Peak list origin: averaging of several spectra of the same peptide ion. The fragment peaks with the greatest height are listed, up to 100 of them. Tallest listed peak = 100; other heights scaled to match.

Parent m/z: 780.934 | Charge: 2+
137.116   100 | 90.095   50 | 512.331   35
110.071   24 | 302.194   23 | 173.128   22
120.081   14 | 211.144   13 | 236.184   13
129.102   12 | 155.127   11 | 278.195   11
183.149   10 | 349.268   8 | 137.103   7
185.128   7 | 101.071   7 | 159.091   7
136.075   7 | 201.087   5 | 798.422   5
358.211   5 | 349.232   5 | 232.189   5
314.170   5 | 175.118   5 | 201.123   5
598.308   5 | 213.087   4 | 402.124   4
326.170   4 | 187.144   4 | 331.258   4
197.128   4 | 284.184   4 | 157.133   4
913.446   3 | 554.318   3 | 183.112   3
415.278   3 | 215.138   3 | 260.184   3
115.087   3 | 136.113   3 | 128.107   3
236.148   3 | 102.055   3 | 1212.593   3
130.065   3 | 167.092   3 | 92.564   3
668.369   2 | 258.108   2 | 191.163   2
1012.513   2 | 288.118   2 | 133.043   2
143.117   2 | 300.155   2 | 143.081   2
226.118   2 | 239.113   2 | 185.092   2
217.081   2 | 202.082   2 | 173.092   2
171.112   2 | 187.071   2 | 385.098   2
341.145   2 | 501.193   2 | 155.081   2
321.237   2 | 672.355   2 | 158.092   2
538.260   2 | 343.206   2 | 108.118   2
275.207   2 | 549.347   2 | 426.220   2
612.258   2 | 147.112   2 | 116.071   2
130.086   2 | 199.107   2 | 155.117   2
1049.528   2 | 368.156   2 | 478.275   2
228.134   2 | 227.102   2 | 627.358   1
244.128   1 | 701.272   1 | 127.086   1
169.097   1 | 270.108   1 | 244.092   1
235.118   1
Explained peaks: {"102.055": "immonium E", "120.081": "immonium F", "137.116": "y_1-18", "155.127": "y_1", "236.184": "b_2", "284.184": "y_2-18", "300.155": "int(AEV)", "302.194": "y_2", "314.170": "int(IAE)", "321.237": "int(K(+8)IA)", "326.170": "int(DPL)", "331.258": "b_3-18", "349.268": "b_3", "358.211": "int(PLF)", "402.124": "int(DGND)", "415.278": "y_3", "512.331": "y_4", "549.347": "b_5", "627.358": "y_5", "798.422": "y_7", "913.446": "y_8", "1012.513": "y_9", "1049.528": "b_10", "1212.593": "y_11"}
Leading candidate: VK(+8)IAEVDGNDPLFK(+8) 0.99
Mods: a heavy SILAC label on K2 and a heavy SILAC label on K14
Chemical formula: C58[13C]12H113N13[15N]4O22
Share of listed intensity explained: 44%
Organism: Escherichia coli
Order not fixed by the main ion series: V1-K2, A4-E5, G8-N9

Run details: The sample derives from Escherichia coli. Precursors were fragmented using HCD.